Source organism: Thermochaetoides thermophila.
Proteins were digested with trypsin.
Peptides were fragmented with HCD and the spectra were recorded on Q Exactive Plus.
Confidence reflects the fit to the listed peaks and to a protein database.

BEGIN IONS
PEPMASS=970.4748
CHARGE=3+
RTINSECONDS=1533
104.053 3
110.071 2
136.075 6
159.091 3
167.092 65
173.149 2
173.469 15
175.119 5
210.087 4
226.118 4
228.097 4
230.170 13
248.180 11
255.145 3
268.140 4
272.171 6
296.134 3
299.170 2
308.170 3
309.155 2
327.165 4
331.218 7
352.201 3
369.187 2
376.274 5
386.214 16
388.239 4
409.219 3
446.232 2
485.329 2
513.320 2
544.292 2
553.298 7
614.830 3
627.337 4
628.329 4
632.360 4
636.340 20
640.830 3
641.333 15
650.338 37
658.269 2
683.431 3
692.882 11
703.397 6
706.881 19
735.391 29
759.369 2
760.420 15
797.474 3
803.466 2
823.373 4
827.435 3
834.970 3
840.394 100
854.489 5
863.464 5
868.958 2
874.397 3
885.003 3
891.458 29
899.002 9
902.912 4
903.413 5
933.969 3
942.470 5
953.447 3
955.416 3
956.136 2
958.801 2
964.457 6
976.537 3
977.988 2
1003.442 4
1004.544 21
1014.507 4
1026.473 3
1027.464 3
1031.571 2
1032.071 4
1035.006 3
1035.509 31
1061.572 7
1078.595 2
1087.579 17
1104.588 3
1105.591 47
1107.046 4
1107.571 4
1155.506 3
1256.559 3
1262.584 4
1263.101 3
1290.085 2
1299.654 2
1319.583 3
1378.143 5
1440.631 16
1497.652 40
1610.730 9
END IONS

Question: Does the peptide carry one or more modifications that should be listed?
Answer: Yes, it bears a TMT 6/10/11-plex tag on the N-terminus and carbamidomethylation on H10.

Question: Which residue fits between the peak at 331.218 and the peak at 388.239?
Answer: The distance between the peaks is 57.021, which fits the residue mass of glycine (G), 57.021.

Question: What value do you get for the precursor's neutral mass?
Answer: 2908.403 Da, obtained as 3 × (m/z − 1.00728).

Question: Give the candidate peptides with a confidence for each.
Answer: [+229.1629]-TGPFAGMITH[+57.0215]LGPSTEADPNQDNPR
Est. probability: 90%

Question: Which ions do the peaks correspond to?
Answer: 104.053 (imm(M)); 110.071 (imm(H)); 175.119 (y_1); 230.170 (whole tag); 255.145 (y_2-NH3); 268.140 (int. TH[+57.0215]-CO); 272.171 (y_2); 296.134 (int. TH[+57.0215]); 308.170 (int. H[+57.0215]L); 331.218 (b_1); 369.187 (y_3-NH3); 386.214 (y_3); 388.239 (b_2); 409.219 (int. ITH[+57.0215]); 632.360 (b_4); 641.333 (b_10-H2O^2); 650.338 (b_10^2); 703.397 (b_5); 706.881 (b_11^2); 735.391 (b_12^2); 760.420 (b_6); 823.373 (y_7-NH3); 827.435 (b_14^2); 840.394 (y_7); 863.464 (a_7); 868.958 (b_15-H2O^2); 891.458 (b_7); 902.912 (y_16^2); 903.413 (y_16^2 13C); 942.470 (b_16^2); 953.447 (y_17^2); 955.416 (y_8); 964.457 (precursor-H2O^3); 977.988 (b_17^2); 1004.544 (b_8); 1035.509 (b_18^2); 1087.579 (b_9-H2O); 1105.591 (b_9); 1155.506 (y_10); 1256.559 (y_11); 1290.085 (y_24^2); 1440.631 (y_13); 1497.652 (y_14); 1610.730 (y_15)

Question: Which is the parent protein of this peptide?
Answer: Tyrosinase copper-binding domain-containing protein (CTHT_0018720, G0S2W4, Chaetomium thermophilum), residues 209 to 233.

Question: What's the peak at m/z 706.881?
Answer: At m/z 706.881: b_11^2, corresponding to the first 11 residues (TGPFAGMITHL), charge 2+.

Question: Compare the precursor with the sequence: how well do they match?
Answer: The mass error is +1.7 ppm, as the calculated m/z is 970.4732.

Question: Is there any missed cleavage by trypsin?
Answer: None present.